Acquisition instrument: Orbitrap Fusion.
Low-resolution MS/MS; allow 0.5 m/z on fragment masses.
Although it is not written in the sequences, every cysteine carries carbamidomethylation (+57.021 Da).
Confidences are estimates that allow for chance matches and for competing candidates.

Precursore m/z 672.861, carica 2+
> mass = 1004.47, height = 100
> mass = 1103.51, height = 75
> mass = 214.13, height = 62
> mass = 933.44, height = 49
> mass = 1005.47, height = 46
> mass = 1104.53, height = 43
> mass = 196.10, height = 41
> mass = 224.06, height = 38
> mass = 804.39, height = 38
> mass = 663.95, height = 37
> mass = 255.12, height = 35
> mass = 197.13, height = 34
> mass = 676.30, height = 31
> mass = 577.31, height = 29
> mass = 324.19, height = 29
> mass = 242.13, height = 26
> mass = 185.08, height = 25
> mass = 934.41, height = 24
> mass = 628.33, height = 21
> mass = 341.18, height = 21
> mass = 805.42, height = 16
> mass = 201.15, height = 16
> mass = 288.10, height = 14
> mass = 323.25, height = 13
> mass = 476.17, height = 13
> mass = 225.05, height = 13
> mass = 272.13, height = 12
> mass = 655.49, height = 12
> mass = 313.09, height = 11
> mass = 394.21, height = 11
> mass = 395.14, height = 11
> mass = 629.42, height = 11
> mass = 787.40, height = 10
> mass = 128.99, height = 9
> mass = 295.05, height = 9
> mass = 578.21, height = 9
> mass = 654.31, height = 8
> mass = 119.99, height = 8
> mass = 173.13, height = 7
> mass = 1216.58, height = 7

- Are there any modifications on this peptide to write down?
  Yes. On the peptide: a heavy SILAC label on R11.

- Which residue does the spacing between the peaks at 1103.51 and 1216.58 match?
  Observed 113.07, residue mass 113.08, matched to leucine or isoleucine (L/I).

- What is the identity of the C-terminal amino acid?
  Arginine (R)

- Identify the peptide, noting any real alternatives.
  QLVAEQVTYQR[+10.0083] - firm

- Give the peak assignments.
  y1 +R[+10.0083] (185.08), y3 +YQ (476.17), y4 +T (577.31), y5 +V (676.30), y6 +Q (804.39), y7 +E (933.44), y8 +A (1004.47), y9 +V (1103.51), y10 +L (1216.58), b2 +QL (242.13), b3 +V (341.18), y2-H2O (295.05), y6-NH3 (787.40), b2-H2O (224.06), b3-H2O (323.25), b3-NH3 (324.19), b4-H2O (394.21), a2 (214.13), y2 or a3 (313.09), p-H2O²⁺ (663.95), y4+i (578.21), y6+i (805.42), y7+i (934.41), y8+i (1005.47), y9+i (1104.53)

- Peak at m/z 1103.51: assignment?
  The ion y9 accounts for m/z 1103.51: the last 9 residues (VAEQVTYQR), charge 1+.

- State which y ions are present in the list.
  y1, y3, y4, y5, y6, y7, y8, y9 and y10.

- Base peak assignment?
  m/z 1004.47, ion y8, the last 8 residues (AEQVTYQR), charge 1+.